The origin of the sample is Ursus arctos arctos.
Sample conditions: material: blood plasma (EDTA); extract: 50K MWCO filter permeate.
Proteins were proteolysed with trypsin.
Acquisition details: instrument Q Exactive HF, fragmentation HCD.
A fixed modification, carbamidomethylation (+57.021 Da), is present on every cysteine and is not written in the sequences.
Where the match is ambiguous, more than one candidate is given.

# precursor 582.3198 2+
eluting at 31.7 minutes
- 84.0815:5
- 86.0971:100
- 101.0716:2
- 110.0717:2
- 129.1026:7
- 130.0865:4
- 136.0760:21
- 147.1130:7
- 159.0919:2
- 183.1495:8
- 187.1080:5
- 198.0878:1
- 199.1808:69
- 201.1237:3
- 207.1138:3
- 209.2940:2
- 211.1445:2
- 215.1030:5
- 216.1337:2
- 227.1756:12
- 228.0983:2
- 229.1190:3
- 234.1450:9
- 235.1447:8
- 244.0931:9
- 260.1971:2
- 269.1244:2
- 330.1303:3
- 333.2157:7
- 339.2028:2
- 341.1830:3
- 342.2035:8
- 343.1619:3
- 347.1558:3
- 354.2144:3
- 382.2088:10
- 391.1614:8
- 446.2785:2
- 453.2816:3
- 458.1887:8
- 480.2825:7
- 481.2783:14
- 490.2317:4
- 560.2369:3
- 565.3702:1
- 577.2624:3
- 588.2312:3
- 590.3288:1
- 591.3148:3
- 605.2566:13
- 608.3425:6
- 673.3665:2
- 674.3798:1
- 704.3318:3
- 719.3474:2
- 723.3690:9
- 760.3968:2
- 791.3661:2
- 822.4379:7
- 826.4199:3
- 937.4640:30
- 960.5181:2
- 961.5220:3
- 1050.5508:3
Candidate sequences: {"LIDVDQFVSK": "99%"}
Elemental formula: C53H86N12O17
Calculated mass: 1162.6234 Da
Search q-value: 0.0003
Assignments: 147.1130 (y1+), 234.1450 (y2+), 333.2157 (y3+), 480.2825 (y4+), 608.3425 (y5+), 723.3690 (y6+), 822.4379 (y7+), 937.4640 (y8+), 1050.5508 (y9+), 227.1756 (b2+), 342.2035 (b3+), 129.1026 (y1-H2O+), 130.0865 (y1-NH3+), 216.1337 (y2-H2O+), 590.3288 (y5-H2O+), 591.3148 (y5-NH3+), 199.1808 (a2+), 187.1080 (int VS), 201.1237 (int ID-CO), 215.1030 (int DV), 229.1190 (int ID), 244.0931 (int DQ), 330.1303 (int DVD), 343.1619 (int VDQ), 391.1614 (int DQF), 458.1887 (int DVDQ), 490.2317 (int VDQF), 84.0815 (imm. K-NH3), 86.0971 (imm. L/I), 101.0716 (imm. Q)